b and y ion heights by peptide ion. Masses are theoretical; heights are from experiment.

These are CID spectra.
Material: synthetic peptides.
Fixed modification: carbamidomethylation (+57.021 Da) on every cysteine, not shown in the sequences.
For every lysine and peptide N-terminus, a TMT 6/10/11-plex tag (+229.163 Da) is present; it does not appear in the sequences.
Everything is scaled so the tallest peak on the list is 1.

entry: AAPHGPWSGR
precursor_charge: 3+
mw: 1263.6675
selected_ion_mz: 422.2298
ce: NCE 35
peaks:
175.119 / 0.06 "y1"
232.140 / 0.04 "y2"
253.130 / 0.03 "y4++"
301.207 / 0.32 "b1"
303.682 / 1.00 "b4++"
319.172 / 0.13 "y3"
330.167 / 0.26 "y6++"
332.192 / 0.76 "b5++"
372.244 / 0.38 "b2"
380.719 / 0.03 "b6++"
398.696 / 0.05 "y7++"
447.222 / 0.04 "y8++"
469.297 / 0.53 "b3"
473.758 / 0.09 "b7++"
482.741 / 0.03 "y9++"
505.252 / 0.24 "y4"
517.274 / 0.04 "b8++"
545.785 / 0.04 "b9++"
602.305 / 0.55 "y5"
606.356 / 0.31 "b4"
659.326 / 0.97 "y6"
663.378 / 0.13 "b5"
796.385 / 0.02 "y7"

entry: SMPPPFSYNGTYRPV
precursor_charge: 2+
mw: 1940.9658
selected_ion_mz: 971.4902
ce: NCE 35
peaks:
317.202 / 0.07 "b1"
448.243 / 0.16 "b2"
545.295 / 0.02 "b3"
602.293 / 0.02 "y10++"
642.348 / 0.01 "b4"
650.820 / 0.02 "y11++"
692.373 / 0.03 "y6"
699.346 / 0.12 "y12++"
739.401 / 1.00 "b5"
747.872 / 0.13 "y13++"
806.416 / 0.02 "y7"
813.393 / 0.02 "y14++"
864.424 / 0.17 "b13++"
886.469 / 0.03 "b6"
912.951 / 0.04 "b14++"
1056.511 / 0.03 "y9"
1136.565 / 0.01 "b8"
1203.579 / 0.02 "y10"
1250.608 / 0.01 "b9"
1300.632 / 0.07 "y11"
1397.685 / 0.10 "y12"
1494.738 / 0.41 "y13"
1625.778 / 0.04 "y14"

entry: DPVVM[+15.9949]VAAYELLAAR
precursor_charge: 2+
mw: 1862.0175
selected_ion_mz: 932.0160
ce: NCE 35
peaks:
345.197 / 1.00 "b1"
541.318 / 0.25 "b3"
640.387 / 0.50 "b4"
977.541 / 0.50 "y9"
1076.610 / 0.25 "y10"
1518.835 / 0.75 "y14"

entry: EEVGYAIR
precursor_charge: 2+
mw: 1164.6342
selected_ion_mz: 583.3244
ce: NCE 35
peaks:
175.119 / 0.18 "y1"
288.203 / 0.03 "y2"
359.213 / 0.26 "b1"
488.255 / 0.57 "b2"
522.303 / 0.05 "y4"
579.325 / 0.08 "y5"
587.324 / 0.03 "b3"
644.345 / 0.28 "b4"
678.393 / 0.51 "y6"
807.436 / 0.71 "y7"
878.446 / 1.00 "b6"
991.530 / 0.48 "b7"

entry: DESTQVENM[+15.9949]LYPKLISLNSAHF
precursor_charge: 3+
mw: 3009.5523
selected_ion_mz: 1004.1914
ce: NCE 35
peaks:
303.145 / 0.08 "y2"
345.197 / 0.31 "b1"
461.214 / 0.08 "y4"
474.240 / 0.08 "b2"
561.272 / 0.08 "b3"
575.257 / 0.15 "y5"
662.319 / 0.15 "b4"
688.341 / 0.08 "y6"
728.430 / 0.46 "y11++"
775.373 / 0.46 "y7"
790.378 / 0.38 "b5"
809.961 / 0.31 "y12++"
888.457 / 0.15 "y8"
889.446 / 0.77 "b6"
940.021 / 0.92 "y14++"
1018.489 / 0.31 "b7"
1062.058 / 0.38 "b14++"
1111.098 / 0.08 "y17++"
1118.600 / 0.77 "b15++"
1132.532 / 0.31 "b8"
1162.116 / 0.15 "b16++"
1218.658 / 0.46 "b17++"
1225.651 / 0.08 "y19++"
1275.680 / 0.31 "b18++"
1279.567 / 0.08 "b9"
1319.196 / 0.31 "b19++"
1333.688 / 0.08 "y21++"
1354.714 / 1.00 "b20++"
1392.651 / 0.15 "b10"
1455.852 / 0.62 "y11"
1555.715 / 0.31 "b11"
1618.915 / 0.08 "y12"

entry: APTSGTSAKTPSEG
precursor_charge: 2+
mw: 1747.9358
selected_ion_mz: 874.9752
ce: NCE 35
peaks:
301.207 / 0.27 "b1"
389.167 / 0.06 "y4"
398.260 / 0.01 "b2"
459.758 / 0.02 "y7++"
490.214 / 0.05 "y5"
499.308 / 0.06 "b3"
553.798 / 0.02 "y9++"
582.309 / 0.04 "y10++"
586.340 / 0.07 "b4"
630.372 / 0.51 "b9++"
643.361 / 0.07 "b5"
676.349 / 0.02 "y12++"
680.895 / 0.96 "b10++"
724.875 / 0.42 "y13++"
729.422 / 0.04 "b11++"
744.409 / 0.07 "b6"
772.938 / 0.21 "b12++"
831.441 / 0.37 "b7"
837.459 / 1.00 "b13++"
847.472 / 0.20 "y6"
902.478 / 0.04 "b8"
918.509 / 0.12 "y7"
1005.541 / 0.08 "y8"
1106.589 / 0.07 "y9"
1163.611 / 0.12 "y10"
1250.643 / 0.10 "y11"
1259.736 / 0.11 "b9"
1351.690 / 0.02 "y12"
1360.784 / 0.08 "b10"
1448.743 / 0.60 "y13"

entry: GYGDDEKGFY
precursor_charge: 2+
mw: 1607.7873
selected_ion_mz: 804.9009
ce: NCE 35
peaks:
450.255 / 0.04 "b2"
507.276 / 0.03 "b3"
580.277 / 0.01 "y8++"
612.319 / 0.14 "b7++"
622.303 / 0.47 "b4"
640.830 / 0.35 "b8++"
714.364 / 1.00 "b9++"
737.330 / 0.63 "b5"
743.429 / 0.20 "y4"
866.373 / 0.17 "b6"
872.472 / 0.51 "y5"
987.498 / 0.38 "y6"
1102.525 / 0.03 "y7"
1159.547 / 0.07 "y8"
1280.652 / 0.02 "b8"
1322.610 / 0.01 "y9"

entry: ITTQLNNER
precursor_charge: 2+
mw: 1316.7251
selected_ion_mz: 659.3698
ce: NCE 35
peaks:
304.162 / 0.03 "y2"
323.169 / 0.02 "y5++"
343.254 / 0.35 "b1"
418.204 / 0.05 "y3"
444.302 / 0.22 "b2"
488.246 / 0.02 "y8++"
532.247 / 0.11 "y4"
545.350 / 0.14 "b3"
645.331 / 0.37 "y5"
673.408 / 0.41 "b4"
773.390 / 0.12 "y6"
786.492 / 0.33 "b5"
874.438 / 0.27 "y7"
900.535 / 0.26 "b6"
975.485 / 1.00 "y8"
1014.578 / 0.12 "b7"
1143.621 / 0.35 "b8"

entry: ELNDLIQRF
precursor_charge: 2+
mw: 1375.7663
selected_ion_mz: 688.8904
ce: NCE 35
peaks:
322.187 / 0.01 "y2"
359.213 / 0.14 "b1"
450.246 / 0.03 "y3"
472.297 / 0.07 "b2"
563.330 / 0.04 "y4"
586.340 / 0.10 "b3"
606.351 / 0.25 "b8++"
676.414 / 0.77 "y5"
701.367 / 1.00 "b4"
791.441 / 0.04 "y6"
814.451 / 0.30 "b5"
905.484 / 0.09 "y7"
927.535 / 0.29 "b6"
1018.568 / 0.14 "y8"
1055.593 / 0.10 "b7"